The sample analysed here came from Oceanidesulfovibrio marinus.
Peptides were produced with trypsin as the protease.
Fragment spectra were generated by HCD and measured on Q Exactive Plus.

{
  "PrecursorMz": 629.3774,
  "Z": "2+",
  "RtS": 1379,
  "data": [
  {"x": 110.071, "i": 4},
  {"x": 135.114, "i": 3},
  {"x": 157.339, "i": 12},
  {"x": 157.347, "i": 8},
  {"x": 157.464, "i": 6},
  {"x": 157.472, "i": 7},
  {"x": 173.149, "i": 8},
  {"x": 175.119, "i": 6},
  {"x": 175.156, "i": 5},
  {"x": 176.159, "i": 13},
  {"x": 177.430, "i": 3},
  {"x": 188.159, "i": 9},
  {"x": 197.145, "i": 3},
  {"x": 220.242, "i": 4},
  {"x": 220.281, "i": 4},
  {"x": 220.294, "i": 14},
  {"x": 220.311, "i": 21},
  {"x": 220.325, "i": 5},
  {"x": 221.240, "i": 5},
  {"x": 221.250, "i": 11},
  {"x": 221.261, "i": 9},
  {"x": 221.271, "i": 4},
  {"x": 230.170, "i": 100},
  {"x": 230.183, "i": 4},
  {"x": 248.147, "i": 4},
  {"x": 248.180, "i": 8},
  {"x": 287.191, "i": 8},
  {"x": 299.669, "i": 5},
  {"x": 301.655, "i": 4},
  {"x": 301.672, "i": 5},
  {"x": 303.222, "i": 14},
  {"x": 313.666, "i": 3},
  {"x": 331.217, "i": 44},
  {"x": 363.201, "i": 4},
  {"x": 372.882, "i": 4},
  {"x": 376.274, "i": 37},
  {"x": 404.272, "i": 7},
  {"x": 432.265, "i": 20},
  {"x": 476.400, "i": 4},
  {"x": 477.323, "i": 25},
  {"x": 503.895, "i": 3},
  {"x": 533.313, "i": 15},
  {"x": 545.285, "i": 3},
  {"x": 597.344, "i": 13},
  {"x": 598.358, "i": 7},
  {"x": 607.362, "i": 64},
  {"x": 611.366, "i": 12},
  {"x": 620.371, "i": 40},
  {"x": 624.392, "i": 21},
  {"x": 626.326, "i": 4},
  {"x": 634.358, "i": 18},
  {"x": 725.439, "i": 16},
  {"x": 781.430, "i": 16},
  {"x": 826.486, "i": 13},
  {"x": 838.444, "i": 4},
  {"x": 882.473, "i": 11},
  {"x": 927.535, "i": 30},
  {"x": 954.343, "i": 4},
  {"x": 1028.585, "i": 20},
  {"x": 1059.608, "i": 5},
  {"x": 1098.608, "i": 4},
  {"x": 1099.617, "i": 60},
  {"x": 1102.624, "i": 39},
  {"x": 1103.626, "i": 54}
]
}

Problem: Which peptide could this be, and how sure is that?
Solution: (tmt)-TTTTFTK(tmt)
Probability correct: 99%

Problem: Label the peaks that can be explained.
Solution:
230.170,cleaved tag
303.222,a1
331.217,b1
376.274,y1
404.272,a2
432.265,b2
477.323,y2
533.313,b3
607.362,y3-NH3
620.371,precursor-H2O^2+
624.392,y3
634.358,b4
725.439,y4
781.430,b5
826.486,y5
882.473,b6
927.535,y6

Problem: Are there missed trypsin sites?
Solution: Zero.